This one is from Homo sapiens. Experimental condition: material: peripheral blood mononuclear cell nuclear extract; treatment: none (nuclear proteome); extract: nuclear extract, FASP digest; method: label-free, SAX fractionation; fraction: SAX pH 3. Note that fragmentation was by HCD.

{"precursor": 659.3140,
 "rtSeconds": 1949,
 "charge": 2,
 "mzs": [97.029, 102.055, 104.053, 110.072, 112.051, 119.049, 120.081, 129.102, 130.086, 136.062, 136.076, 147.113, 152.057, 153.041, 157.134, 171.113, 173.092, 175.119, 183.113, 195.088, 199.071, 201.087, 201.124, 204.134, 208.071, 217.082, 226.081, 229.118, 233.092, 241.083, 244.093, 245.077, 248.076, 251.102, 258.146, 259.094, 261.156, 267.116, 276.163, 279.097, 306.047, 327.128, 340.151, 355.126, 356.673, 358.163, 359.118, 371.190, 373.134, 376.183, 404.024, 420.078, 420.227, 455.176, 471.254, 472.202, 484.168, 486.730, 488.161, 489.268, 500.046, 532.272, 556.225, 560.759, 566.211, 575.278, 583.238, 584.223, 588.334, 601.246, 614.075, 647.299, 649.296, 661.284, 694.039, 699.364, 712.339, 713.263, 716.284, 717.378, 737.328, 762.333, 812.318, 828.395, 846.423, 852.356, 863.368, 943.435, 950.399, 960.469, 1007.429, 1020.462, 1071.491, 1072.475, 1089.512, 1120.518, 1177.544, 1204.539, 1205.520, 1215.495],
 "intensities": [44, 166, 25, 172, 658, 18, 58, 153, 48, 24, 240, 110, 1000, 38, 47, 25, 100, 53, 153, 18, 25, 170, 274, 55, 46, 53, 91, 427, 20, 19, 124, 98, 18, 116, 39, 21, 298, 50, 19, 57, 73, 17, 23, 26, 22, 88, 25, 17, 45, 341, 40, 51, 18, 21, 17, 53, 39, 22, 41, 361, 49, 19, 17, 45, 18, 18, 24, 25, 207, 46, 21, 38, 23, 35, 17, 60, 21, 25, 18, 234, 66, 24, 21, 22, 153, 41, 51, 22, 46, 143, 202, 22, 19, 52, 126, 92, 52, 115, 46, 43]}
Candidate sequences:
* LDENEEVIDGGK - 99%
Chemical formula: C54H88N14O24; Calculated monoisotopic mass: 1316.6096 Da; Precursor error: +2.9 ppm; Bond coverage: 11 of 11; From protein: CCAAT/enhancer-binding protein zeta (CEBPZ, Q03701); Protein positions: 61-72; Organism: Homo sapiens
Fragment ions: 102.06 = imm(E), 129.10 = y1-H2O, 130.09 = y1-NH3, 147.11 = y1, 201.12 = a2, 204.13 = y2, 229.12 = b2, 261.16 = y3, 340.15 = b3-H2O, 355.13 = int ENE-H2O, 358.16 = b3, 359.12 = int DEN, 373.13 = int ENE, 376.18 = y4, 455.18 = b4-NH3, 471.25 = y5-H2O, 472.20 = b4, 488.16 = int DENE, 489.27 = y5, 583.24 = b5-H2O, 584.22 = b5-NH3, 588.33 = y6, 601.25 = b5, 699.36 = y7-H2O, 713.26 = b6-NH3, 717.38 = y7, 846.42 = y8, 943.44 = y9-NH3, 960.47 = y9, 1071.49 = y10-H2O, 1072.48 = y10-NH3, 1089.51 = y10, 1204.54 = y11